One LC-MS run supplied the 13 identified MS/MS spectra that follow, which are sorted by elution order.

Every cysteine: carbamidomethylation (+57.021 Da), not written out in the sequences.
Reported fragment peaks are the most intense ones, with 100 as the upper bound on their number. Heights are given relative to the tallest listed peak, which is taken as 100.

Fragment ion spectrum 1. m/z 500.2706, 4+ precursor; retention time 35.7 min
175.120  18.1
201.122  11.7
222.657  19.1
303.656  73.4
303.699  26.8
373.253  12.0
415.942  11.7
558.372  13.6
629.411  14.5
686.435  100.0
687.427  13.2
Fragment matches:
m/z 175.12: y1
m/z 373.25: y3
m/z 558.37: y5
m/z 629.41: y6
m/z 686.44: y7
Peptide matches:
1. VGDVQKIEDDNVGAGKVVR [good, 90%]
PTMs: none
Share of listed intensity explained: 50%
Source protein: Serine/threonine-protein kinase StkP (pknB, A0AAX1K050)
Taxon: Streptococcus mutans

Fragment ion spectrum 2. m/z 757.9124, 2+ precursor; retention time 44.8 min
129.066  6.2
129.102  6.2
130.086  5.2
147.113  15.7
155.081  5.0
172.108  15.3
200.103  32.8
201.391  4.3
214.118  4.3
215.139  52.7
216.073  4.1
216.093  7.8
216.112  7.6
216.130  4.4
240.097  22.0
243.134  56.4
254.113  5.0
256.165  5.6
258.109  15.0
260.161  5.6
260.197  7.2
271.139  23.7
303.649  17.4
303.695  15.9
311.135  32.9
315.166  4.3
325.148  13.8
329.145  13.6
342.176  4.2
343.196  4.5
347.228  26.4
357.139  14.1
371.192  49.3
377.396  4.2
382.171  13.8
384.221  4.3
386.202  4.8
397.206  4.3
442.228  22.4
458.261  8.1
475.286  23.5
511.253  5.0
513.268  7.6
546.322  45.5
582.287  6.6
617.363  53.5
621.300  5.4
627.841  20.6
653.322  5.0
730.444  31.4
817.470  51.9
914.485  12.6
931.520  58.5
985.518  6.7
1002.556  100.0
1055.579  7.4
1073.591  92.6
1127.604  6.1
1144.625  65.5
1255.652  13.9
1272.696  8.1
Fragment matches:
m/z 129.10: y1-H2O
m/z 130.09: y1-NH3
m/z 147.11: y1
m/z 172.11: internal-QA-CO
m/z 200.10: internal-QA
m/z 214.12: internal-AAA
m/z 215.14: a2
m/z 240.10: internal-EQ-H2O
m/z 243.13: b2
m/z 256.17: internal-LAA
m/z 258.11: internal-EQ
m/z 260.20: y2
m/z 271.14: internal-QAA
m/z 311.14: internal-EQA-H2O
m/z 315.17: internal-NSL
m/z 329.15: internal-EQA
m/z 342.18: internal-QAAA
m/z 343.20: a3
m/z 347.23: y3
m/z 371.19: b3
m/z 384.22: internal-LAAQ
m/z 386.20: internal-ANSL
m/z 442.23: b4
m/z 458.26: y4-NH3
m/z 475.29: y4
m/z 513.27: b5
m/z 546.32: y5
m/z 617.36: y6
m/z 627.84: y13-H2O²⁺
m/z 730.44: y7
m/z 817.47: y8
m/z 914.49: y9-NH3
m/z 931.52: y9
m/z 985.52: y10-NH3
m/z 1002.56: y10
m/z 1055.58: y11-H2O
m/z 1073.59: y11
m/z 1127.60: y12-NH3
m/z 1144.63: y12
m/z 1272.70: y13
Peptide matches:
1. LEQAAANSLAAQSLK [firm, 99%]
PTMs: none
Share of listed intensity explained: 86%
Source protein: Serine/threonine-protein kinase StkP (pknB, A0AAX1K050)
Taxon: Streptococcus mutans

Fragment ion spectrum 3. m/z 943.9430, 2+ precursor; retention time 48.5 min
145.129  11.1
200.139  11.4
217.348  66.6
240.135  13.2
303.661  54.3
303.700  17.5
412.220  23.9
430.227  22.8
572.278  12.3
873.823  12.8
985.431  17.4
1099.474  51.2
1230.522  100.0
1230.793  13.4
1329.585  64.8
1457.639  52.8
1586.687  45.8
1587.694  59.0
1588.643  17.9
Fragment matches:
m/z 200.14: internal-AK
m/z 412.22: b4-H2O
m/z 430.23: b4
m/z 572.28: y4
m/z 985.43: y7
m/z 1099.47: y8
m/z 1230.52: y9
m/z 1329.59: y10
m/z 1457.64: y11
m/z 1586.69: y12
m/z 1587.69: y12 iso1
Peptide matches:
1. TAKEQVMNSYYYAYR [firm, 99%]
PTMs: none
Share of listed intensity explained: 69%
Source protein: Large ribosomal subunit protein bL20 (rplT, Q8DV20)
Taxon: Streptococcus mutans

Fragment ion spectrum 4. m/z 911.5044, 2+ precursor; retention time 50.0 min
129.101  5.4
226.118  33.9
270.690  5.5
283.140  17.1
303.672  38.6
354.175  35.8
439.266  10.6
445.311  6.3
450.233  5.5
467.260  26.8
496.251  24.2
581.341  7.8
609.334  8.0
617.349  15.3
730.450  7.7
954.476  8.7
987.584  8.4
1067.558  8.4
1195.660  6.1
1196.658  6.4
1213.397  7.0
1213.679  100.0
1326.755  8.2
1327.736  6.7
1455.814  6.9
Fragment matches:
m/z 129.10: y1-H2O
m/z 226.12: internal-PQ
m/z 283.14: internal-PQG
m/z 354.18: internal-APQG
m/z 445.31: y4
m/z 467.26: internal-PQGAI
m/z 496.25: b6
m/z 581.34: a7
m/z 609.33: b7
m/z 730.45: y7
m/z 987.58: y10
m/z 1195.66: y12-H2O
m/z 1196.66: y12-NH3
m/z 1213.68: y12
m/z 1326.76: y13
Peptide matches:
1. AAPQGAIPEGTVIGDGKLK [good, 90%]
PTMs: none
Share of listed intensity explained: 73%
Source protein: PTS system mannose-specific EIIAB component (IGS65_009095, A0AAX1K2V9)
Taxon: Streptococcus mutans

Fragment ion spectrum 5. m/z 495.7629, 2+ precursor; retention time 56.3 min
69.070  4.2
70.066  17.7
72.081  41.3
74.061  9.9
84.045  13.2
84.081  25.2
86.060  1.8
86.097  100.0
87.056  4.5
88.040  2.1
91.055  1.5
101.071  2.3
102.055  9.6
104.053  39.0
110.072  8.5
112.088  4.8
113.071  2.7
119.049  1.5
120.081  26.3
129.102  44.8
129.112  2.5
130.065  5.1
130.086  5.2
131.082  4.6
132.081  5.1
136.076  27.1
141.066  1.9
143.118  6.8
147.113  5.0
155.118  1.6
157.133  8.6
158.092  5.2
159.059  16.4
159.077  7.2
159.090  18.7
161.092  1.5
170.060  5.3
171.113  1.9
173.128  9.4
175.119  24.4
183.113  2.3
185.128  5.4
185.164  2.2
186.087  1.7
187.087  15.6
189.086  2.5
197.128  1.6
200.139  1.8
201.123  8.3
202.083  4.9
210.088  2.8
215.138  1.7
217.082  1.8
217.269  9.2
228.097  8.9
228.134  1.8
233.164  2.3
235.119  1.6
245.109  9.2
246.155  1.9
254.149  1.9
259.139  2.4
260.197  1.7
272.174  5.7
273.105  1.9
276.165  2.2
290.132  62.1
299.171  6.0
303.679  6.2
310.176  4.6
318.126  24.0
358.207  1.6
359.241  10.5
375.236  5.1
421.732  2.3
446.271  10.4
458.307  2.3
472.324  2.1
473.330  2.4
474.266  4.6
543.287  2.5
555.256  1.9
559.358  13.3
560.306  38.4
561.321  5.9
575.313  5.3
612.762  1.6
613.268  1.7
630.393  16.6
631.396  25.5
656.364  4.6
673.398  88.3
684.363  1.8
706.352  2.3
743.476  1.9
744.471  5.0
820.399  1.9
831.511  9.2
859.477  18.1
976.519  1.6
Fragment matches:
m/z 72.08: immonium V
m/z 74.06: immonium T
m/z 86.10: immonium L/I
m/z 87.06: immonium N
m/z 104.05: immonium M
m/z 112.09: immonium R-NH3
m/z 129.11: immonium R
m/z 143.12: internal-AV-CO
m/z 158.09: y1-NH3
m/z 159.09: immonium W
m/z 171.11: internal-AV
m/z 173.13: internal-VT-CO
m/z 175.12: y1
m/z 183.11: internal-VT-H2O
m/z 186.09: internal-NA
m/z 200.14: internal-LN-CO
m/z 201.12: internal-VT
m/z 228.13: internal-LN
m/z 259.14: y2-NH3
m/z 276.17: y2
m/z 290.13: a2
m/z 299.17: internal-LNA
m/z 318.13: b2
m/z 358.21: y3-NH3
m/z 375.24: y3
m/z 421.73: y7-NH3²⁺
m/z 446.27: y4
m/z 543.29: y5-NH3
m/z 673.40: y6
m/z 859.48: y7
Peptide matches:
1. MWLNAVTR [firm, 99%]
PTMs: none
Share of listed intensity explained: 50%
Source protein: LD-carboxypeptidase (IGS65_006985, A0AAX1K178)
Taxon: Streptococcus mutans

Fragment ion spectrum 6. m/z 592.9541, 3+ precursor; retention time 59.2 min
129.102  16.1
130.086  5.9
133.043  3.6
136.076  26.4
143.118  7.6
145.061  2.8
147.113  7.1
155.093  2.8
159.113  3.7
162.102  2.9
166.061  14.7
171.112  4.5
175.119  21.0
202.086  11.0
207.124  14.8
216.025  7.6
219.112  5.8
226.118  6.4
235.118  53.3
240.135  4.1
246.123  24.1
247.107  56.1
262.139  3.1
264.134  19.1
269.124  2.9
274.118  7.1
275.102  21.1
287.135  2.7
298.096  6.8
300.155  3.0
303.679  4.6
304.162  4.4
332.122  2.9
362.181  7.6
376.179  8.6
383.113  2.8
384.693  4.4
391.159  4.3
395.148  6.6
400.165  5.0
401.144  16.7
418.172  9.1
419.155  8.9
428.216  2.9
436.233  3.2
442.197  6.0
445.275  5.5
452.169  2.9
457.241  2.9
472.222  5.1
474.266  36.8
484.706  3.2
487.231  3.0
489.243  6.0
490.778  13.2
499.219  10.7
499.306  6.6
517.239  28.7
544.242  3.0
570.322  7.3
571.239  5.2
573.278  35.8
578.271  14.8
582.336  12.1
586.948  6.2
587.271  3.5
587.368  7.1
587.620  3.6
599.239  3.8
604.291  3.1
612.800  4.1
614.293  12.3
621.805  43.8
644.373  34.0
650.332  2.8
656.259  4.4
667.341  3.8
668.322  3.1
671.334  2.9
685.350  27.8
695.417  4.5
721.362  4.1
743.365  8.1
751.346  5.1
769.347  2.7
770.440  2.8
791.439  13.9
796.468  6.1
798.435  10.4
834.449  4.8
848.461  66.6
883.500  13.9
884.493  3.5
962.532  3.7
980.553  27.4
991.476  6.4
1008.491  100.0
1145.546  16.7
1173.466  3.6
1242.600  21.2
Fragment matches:
m/z 133.04: immonium C(cam)
m/z 136.08: immonium Y
m/z 143.12: internal-GL-CO
m/z 145.06: internal-GS
m/z 171.11: internal-GL
m/z 175.12: y1
m/z 207.12: internal-PH-CO
m/z 235.12: internal-PH
m/z 264.13: a2
m/z 274.12: b2-H2O
m/z 275.10: b2-NH3
m/z 287.14: y2-NH3
m/z 298.10: internal-HC
m/z 300.16: internal-GLE
m/z 304.16: y2
m/z 332.12: b3-NH3
m/z 376.18: b7-H2O²⁺
m/z 395.15: internal-PHC
m/z 418.17: b4-H2O
m/z 419.16: b4-NH3
m/z 452.17: internal-PHCG
m/z 457.24: y4-NH3
m/z 474.27: y4
m/z 484.71: b9-H2O²⁺
m/z 517.24: b5-H2O
m/z 570.32: y5-NH3
m/z 573.28: y10²⁺
m/z 586.95: precursor-H2O³⁺
m/z 587.27: precursor-NH3³⁺
m/z 599.24: internal-PHCGF
m/z 612.80: y11-H2O²⁺
m/z 614.29: b6-H2O
m/z 621.81: y11²⁺
m/z 644.37: y6
m/z 656.26: internal-PHCGFG
m/z 671.33: y12²⁺
m/z 743.37: y14²⁺
m/z 751.35: b7-H2O
m/z 791.44: y7
m/z 848.46: y8
m/z 1008.49: y9
m/z 1145.55: y10
m/z 1173.47: b11-NH3
m/z 1242.60: y11
Peptide matches:
1. QYGSVPHCGFGLGLER [firm, 99%]
PTMs: only the fixed ones
Share of listed intensity explained: 60%
Source protein: Asparagine--tRNA ligase (asnS, Q8DTM2)
Taxon: Streptococcus mutans

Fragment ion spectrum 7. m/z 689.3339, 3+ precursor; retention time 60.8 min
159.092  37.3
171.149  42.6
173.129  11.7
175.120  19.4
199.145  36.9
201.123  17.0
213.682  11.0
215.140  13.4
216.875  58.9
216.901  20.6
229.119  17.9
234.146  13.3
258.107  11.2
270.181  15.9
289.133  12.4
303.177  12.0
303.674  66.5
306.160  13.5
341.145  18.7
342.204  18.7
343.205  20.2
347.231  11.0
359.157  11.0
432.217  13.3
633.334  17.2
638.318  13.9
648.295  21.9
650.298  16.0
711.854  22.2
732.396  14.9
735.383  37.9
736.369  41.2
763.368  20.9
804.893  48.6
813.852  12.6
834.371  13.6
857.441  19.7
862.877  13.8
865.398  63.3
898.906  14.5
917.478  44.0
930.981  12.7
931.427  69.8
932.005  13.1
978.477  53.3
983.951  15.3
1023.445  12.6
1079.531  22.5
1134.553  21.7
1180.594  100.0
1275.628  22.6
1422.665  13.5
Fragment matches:
m/z 159.09: immonium W
m/z 258.11: b3
m/z 341.15: b4-H2O
m/z 359.16: b4
m/z 633.33: y5
m/z 638.32: y12²⁺
m/z 711.85: y13²⁺
m/z 732.40: y6
m/z 804.89: y14²⁺
m/z 917.48: y8
m/z 1275.63: y12
Peptide matches:
1. AGETVWFGSDVGQVSDRQK [good, 90%]
PTMs: none
Share of listed intensity explained: 20%
Source protein: Aminopeptidase (pepC, A0AAX1K125)
Taxon: Streptococcus mutans

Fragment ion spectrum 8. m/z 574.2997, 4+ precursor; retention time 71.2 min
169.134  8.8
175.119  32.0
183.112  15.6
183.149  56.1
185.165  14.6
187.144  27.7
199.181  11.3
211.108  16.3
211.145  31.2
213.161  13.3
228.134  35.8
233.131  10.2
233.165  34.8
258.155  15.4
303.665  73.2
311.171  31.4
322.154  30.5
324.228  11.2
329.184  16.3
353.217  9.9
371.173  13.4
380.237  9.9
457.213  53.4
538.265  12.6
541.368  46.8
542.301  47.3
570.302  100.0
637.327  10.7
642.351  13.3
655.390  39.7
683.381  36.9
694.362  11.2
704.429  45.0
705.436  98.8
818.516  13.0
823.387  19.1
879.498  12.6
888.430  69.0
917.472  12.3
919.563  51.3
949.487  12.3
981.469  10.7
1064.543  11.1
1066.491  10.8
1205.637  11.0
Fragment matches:
m/z 175.12: y1
m/z 258.16: a2
m/z 322.15: y2
m/z 324.23: internal-PIL
m/z 371.17: internal-ICP
m/z 457.21: b4
m/z 542.30: a5
m/z 570.30: b5
m/z 655.39: a6
m/z 683.38: b6
m/z 917.47: y8-CH4SO
m/z 981.47: y8
m/z 1064.54: y9-CH4SO
Peptide matches:
1. REGNLICPILFDKVTTDM[Oxidation]R [good, 90%]
PTMs: oxidation on M18
Share of listed intensity explained: 33%
Source protein: NADP-dependent glyceraldehyde-3-phosphate dehydrogenase (gapN, Q59931)
Taxon: Streptococcus mutans

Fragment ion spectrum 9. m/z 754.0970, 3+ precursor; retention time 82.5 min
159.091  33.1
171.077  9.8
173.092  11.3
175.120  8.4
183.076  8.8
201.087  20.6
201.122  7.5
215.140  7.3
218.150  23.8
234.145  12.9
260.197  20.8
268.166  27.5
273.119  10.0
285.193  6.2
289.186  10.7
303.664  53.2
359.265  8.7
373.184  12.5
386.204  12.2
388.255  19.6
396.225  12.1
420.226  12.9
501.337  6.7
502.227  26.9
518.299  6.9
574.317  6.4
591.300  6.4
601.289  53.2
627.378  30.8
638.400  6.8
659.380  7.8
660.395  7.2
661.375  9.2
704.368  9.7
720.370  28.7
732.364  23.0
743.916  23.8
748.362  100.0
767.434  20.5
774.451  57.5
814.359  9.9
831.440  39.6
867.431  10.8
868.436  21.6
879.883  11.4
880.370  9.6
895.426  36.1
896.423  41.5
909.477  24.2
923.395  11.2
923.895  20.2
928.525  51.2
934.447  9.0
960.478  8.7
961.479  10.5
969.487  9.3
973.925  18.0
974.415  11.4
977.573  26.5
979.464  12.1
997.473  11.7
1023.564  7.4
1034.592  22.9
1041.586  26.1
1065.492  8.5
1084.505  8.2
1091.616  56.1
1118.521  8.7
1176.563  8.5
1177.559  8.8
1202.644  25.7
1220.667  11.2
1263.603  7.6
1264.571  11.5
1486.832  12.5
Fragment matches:
m/z 201.12: y2-NH3
m/z 218.15: y2
m/z 268.17: internal-PGL
m/z 273.12: internal-NSA
m/z 289.19: y3
m/z 386.20: internal-INSA
m/z 388.26: y4
m/z 396.23: internal-PGLQ
m/z 501.34: y5
m/z 627.38: b6
m/z 638.40: y6
m/z 743.92: y15²⁺
m/z 767.43: y7
m/z 774.45: b7
m/z 928.53: b9
m/z 977.57: y9
m/z 1034.59: y10
m/z 1091.62: y11
m/z 1202.64: y12-NH3
m/z 1486.83: y15
Peptide matches:
1. KINSAIFPGLQGGPLEHIVAAK [firm, 99%]
PTMs: none
Share of listed intensity explained: 33%
Source protein: Serine hydroxymethyltransferase (glyA, Q8DU67)
Taxon: Streptococcus mutans
Probable co-eluting peptide: RTDEVFFTSGGTEGDNWVIK, charge 3, m/z 753.36; its peaks: y2 260.20, y3 359.27, b3 373.18, b4 502.23, b5 601.29, b6 748.36, b7 895.43, y8 960.48

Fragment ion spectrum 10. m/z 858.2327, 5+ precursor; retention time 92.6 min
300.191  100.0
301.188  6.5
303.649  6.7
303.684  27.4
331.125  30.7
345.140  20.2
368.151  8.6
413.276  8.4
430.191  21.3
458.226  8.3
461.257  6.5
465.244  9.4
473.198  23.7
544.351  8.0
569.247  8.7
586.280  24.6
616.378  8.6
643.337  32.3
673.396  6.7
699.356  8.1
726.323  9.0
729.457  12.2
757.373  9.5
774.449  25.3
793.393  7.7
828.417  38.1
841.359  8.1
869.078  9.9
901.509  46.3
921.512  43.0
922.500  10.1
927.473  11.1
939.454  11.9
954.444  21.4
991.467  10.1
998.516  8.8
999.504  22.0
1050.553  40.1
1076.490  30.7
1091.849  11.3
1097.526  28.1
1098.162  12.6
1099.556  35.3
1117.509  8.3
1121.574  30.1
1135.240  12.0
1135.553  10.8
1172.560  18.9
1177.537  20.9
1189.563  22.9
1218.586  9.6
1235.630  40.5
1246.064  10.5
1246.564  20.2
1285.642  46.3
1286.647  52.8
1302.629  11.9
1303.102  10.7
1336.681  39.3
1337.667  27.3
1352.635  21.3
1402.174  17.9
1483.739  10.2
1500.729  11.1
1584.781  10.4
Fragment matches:
m/z 300.19: b3
m/z 345.14: internal-SEQ
m/z 413.28: b4
m/z 458.23: internal-ISEQ
m/z 461.26: y7²⁺
m/z 473.20: internal-SEQQ
m/z 544.35: y4
m/z 673.40: y5
m/z 774.45: y6
m/z 921.51: y7
m/z 1050.55: y8
m/z 1121.57: y9
m/z 1177.54: y20²⁺
m/z 1218.59: y10-NH3
m/z 1235.63: y10
m/z 1246.06: y21²⁺
m/z 1246.56: y21²⁺ iso1
m/z 1302.63: y22²⁺
m/z 1336.68: y11
m/z 1483.74: y12
m/z 1584.78: y13
Peptide matches:
1. SLVISEQQLGTSEIVVLHHTDCGAQTFTNAEFTEQLKR [good, 90%]
PTMs: only the fixed ones
Share of listed intensity explained: 38%
Source protein: carbonic anhydrase (IGS65_006230, A0AAX1K1F6)
Taxon: Streptococcus mutans

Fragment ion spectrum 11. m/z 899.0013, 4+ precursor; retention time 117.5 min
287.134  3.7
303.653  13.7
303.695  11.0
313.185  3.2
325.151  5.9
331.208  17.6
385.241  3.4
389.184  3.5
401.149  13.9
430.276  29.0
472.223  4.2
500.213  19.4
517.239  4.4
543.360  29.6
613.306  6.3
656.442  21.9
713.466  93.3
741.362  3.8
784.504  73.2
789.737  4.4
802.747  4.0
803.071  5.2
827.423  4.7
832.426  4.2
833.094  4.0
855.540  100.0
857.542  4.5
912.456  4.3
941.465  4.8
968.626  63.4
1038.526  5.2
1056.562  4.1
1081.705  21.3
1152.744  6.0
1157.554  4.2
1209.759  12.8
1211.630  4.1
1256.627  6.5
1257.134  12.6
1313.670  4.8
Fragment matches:
m/z 287.13: b3
m/z 313.19: internal-LAAG
m/z 331.21: y3
m/z 389.18: internal-ASMV
m/z 401.15: b4-NH3
m/z 430.28: y4
m/z 500.21: b5-NH3
m/z 517.24: b5
m/z 543.36: y5
m/z 613.31: b6-NH3
m/z 656.44: y6
m/z 713.47: y7
m/z 741.36: b8-NH3
m/z 784.50: y8
m/z 827.42: b17-NH3²⁺
m/z 855.54: y9
m/z 912.46: b19-NH3²⁺
m/z 968.63: y10
m/z 1038.53: b11-H2O
m/z 1056.56: b11
m/z 1081.71: y11
m/z 1152.74: y12
m/z 1209.76: y13
m/z 1256.63: b27²⁺
m/z 1257.13: b27²⁺ iso1
Peptide matches:
1. QASMVLGAQAVKDGKADAVLSAGNTGALLAAGLLVVGR [good, 90%]
PTMs: none
Share of listed intensity explained: 87%
Source protein: Phosphate acyltransferase (plsX, Q8DWL9)
Taxon: Streptococcus mutans

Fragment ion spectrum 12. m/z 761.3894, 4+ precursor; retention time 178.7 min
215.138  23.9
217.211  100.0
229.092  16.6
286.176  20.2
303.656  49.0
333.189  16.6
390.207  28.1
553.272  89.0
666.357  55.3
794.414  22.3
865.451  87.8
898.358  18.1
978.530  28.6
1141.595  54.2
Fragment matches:
m/z 215.14: b2
m/z 286.18: b3
m/z 333.19: y3
m/z 390.21: y4
m/z 553.27: y5
m/z 666.36: y6
m/z 794.41: y7
m/z 865.45: y8
m/z 978.53: y9
m/z 1141.60: y10
Peptide matches:
1. TIALLDEFAQALNEADSVYLAQIYGSAR [good, 90%]
PTMs: none
Share of listed intensity explained: 70%
Source protein: UDP-N-acetylmuramate--L-alanine ligase (murC, Q8DSP4)
Taxon: Streptococcus mutans

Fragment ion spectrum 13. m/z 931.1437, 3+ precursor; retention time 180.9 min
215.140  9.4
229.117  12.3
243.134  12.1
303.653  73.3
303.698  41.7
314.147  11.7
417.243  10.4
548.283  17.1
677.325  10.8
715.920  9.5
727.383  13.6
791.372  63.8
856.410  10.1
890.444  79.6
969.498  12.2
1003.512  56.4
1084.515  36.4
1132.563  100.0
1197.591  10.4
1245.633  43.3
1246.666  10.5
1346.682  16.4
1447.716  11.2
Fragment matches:
m/z 215.14: internal-TL
m/z 229.12: internal-VE
m/z 243.13: internal-EI
m/z 417.24: y3
m/z 548.28: y4
m/z 677.33: y5
m/z 727.38: b7
m/z 791.37: y6
m/z 856.41: b8
m/z 890.44: y7
m/z 969.50: b9
m/z 1003.51: y8
m/z 1084.52: b10
m/z 1132.56: y9
m/z 1197.59: b11
m/z 1245.63: y10
m/z 1346.68: y11
m/z 1447.72: y12
Peptide matches:
1. INQASNVEIDLFTTLEIVNEMLER [firm, 99%]
PTMs: none
Share of listed intensity explained: 78%
Source protein: DNA polymerase III PolC-type (polC, Q8DWE0)
Taxon: Streptococcus mutans

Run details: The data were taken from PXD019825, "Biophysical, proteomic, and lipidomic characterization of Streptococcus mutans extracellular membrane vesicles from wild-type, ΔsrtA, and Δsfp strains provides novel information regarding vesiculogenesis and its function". Sample: Streptococcus mutans serotype C. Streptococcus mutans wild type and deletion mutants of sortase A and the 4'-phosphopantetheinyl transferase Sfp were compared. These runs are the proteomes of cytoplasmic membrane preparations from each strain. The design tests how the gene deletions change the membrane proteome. Digestion enzyme: trypsin. The mass spectrometer was Q Exactive HF.